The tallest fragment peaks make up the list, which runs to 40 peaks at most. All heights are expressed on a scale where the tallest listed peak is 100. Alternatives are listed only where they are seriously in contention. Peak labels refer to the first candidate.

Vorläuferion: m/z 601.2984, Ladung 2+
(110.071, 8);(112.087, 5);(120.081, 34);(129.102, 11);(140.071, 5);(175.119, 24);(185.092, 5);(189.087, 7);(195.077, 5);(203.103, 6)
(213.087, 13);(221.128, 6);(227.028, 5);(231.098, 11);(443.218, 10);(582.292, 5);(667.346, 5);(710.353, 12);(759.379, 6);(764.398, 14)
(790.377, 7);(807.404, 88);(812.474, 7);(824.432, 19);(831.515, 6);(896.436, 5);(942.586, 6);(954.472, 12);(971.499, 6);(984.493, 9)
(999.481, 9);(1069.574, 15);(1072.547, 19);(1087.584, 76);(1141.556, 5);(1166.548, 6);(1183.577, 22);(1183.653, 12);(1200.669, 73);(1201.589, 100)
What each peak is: 175.12 [y1], 443.22 [y3], 824.43 [y6], 971.50 [y7], 1072.55 [y8], 231.10 [b2], 759.38 [b6], 896.44 [b7], 582.29 [y4-NH3], 710.35 [y5-NH3], 807.40 [y6-NH3], 954.47 [y7-NH3], 213.09 [b2-H2O], 203.10 [a2], 1201.59 [p], 110.07 [Imm-H], 112.09 [Imm-R-NH3], 120.08 [Imm-F]
Proposed peptides: {"ETFPQRHMR": "99%"}
Molecular formula: C51H80N18O14S
Calculated monoisotopic mass: 1200.5822 Da
Error: +0.0 ppm
Intensity explained: 55%
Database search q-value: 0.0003
Protein: Zinc finger protein RFP (TRIM27, P14373)
Protein's organism: Homo sapiens
Precursor neutral mass: 1200.582 Da
Stretches of unproven order: P4-R6

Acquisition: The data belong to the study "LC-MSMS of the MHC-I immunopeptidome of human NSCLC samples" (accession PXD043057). Material from Homo sapiens was analysed. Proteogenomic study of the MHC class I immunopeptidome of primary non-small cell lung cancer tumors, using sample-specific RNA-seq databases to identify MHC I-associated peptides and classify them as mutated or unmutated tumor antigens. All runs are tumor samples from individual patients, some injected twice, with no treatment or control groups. Conditions of this sample: material: lung tumor tissue; clinical group: non-small cell lung carcinoma; extract: MHC class I immunoprecipitation (W6/32), eluted peptides. The peptides under study were measured in the absence of a protease digestion step. These spectra were measured on orbitrap.